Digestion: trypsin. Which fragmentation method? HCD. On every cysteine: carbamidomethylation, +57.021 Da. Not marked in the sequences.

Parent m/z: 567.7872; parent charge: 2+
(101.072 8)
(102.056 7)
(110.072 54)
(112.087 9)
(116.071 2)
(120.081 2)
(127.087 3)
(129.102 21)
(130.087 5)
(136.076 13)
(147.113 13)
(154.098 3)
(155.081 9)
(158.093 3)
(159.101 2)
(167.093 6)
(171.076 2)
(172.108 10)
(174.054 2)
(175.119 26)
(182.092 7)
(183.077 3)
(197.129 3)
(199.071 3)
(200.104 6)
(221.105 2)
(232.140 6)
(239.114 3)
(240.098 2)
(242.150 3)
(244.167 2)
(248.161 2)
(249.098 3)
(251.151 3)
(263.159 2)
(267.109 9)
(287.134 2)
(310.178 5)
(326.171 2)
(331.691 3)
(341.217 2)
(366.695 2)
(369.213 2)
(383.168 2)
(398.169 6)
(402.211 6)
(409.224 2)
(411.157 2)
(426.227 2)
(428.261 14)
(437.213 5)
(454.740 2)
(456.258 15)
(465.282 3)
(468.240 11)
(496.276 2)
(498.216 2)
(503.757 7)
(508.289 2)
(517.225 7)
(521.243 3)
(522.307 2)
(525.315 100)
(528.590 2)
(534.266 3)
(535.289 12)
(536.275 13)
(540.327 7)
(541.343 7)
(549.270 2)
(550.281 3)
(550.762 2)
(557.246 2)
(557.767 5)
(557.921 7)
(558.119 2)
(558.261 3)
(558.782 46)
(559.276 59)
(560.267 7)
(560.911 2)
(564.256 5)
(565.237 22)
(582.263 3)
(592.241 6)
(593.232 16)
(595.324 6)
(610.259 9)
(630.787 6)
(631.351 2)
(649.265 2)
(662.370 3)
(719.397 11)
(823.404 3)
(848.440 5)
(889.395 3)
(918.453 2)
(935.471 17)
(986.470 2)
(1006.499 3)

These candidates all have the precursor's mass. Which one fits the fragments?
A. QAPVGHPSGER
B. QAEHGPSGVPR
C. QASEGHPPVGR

Candidate C: QASEGHPPVGR. How many b and y ions match? 6 for A, 7 for B and 16 for C.

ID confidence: very strong
Ions assigned:
mz,ion
101.072,a1
102.056,immonium E
110.072,immonium H
112.087,immonium R-NH3
158.093,y1-NH3
172.108,a2
175.119,y1
182.092,b2-H2O
183.077,b2-NH3
197.129,int(PV)
200.104,b2
232.140,y2
263.159,y5²⁺
287.134,b3
331.691,y6²⁺
398.169,b4-H2O
428.261,y4
468.240,y9²⁺
503.757,y10²⁺
508.289,y5-NH3
525.315,y5
558.782,precursor-H2O²⁺
559.276,precursor-NH3²⁺
582.263,a6
592.241,b6-H2O
593.232,b6-NH3
610.259,b6
662.370,y6
719.397,y7
848.440,y8
918.453,y9-NH3
935.471,y9
1006.499,y10